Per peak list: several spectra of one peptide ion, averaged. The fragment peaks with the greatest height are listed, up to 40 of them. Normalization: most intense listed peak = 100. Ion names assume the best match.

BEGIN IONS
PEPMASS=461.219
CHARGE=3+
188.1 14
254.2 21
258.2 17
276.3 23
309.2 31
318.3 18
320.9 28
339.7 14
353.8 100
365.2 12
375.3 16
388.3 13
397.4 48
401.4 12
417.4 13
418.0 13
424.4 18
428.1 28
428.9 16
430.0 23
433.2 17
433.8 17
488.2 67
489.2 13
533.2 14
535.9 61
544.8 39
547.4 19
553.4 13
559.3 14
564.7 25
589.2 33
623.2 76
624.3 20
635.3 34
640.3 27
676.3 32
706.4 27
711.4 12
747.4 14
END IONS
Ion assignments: y2 +EK at 276.3, y5 +TPD at 589.2, y6 +S at 676.3, y7 +A at 747.4, y10++ +FSM[Oxidation] at 564.7, b2 +RP at 254.2, b3 +F at 401.4, b5 +SM[Oxidation] at 635.3, b5++ at 318.3, b6 +A at 706.4, b6++ at 353.8, b7++ +S at 397.4, y2-H2O at 258.2, b7-H2O++ at 388.3, b10-H2O++ at 544.8, y4 or b4 at 488.2
Matches:
  RPFSM[Oxidation]ASTPDEK (99%)
Modified residues: oxidation on M5 | Formula: C58H92N16O21S | Calculated mass: 1380.6344 Da | Organism: Escherichia coli | Stretches of unproven order: R1-P2, S4-M5, T8-D10, E11-K12

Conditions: Sampled organism(s): Escherichia coli. Method used for fragmentation: CID. Fragment masses are of low resolution, good to about 0.5 m/z.